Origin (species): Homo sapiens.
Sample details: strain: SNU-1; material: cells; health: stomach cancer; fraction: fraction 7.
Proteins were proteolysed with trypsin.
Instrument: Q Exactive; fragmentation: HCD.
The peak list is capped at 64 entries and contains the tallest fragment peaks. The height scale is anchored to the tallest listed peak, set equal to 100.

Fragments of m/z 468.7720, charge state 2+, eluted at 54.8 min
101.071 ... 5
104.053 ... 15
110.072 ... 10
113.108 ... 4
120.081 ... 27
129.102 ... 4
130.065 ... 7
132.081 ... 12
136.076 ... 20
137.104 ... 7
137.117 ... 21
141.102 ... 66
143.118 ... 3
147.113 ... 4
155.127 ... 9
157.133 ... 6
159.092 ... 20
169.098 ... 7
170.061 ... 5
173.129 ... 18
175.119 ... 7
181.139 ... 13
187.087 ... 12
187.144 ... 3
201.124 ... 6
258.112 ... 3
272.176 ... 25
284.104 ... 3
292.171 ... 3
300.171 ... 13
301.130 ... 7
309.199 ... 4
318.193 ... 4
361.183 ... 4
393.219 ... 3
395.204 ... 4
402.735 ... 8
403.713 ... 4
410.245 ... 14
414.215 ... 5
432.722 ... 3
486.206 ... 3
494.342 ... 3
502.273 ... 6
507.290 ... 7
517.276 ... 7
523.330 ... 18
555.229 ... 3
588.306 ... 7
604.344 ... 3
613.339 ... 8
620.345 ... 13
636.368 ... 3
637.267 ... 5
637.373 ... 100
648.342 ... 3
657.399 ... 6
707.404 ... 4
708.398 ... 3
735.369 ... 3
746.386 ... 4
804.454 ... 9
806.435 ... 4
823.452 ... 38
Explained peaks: y(1) +R(+6) at 181.14; y(2) +Q at 309.20; y(3) +T at 410.25; y(4) +L at 523.33; y(5) +N at 637.37; y(6) +W at 823.45; b(2) +IW at 300.17; b(3) +N at 414.22; y(2)-NH3 at 292.17; y(3)-NH3 at 393.22; y(5)-NH3 at 620.35; y(6)-NH3^2+ at 403.71; a(2) at 272.18; int WN at 301.13; Imm-Q at 101.07; Imm-W at 159.09
Assignment: IWNLTQR(+6) - firm, 99%
Mods: a heavy SILAC label on R7 | Calculated monoisotopic mass: 935.5284 Da | Bonds covered: 6 of 6 | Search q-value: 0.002 | Species: Homo sapiens | Neutral mass: 935.529 Da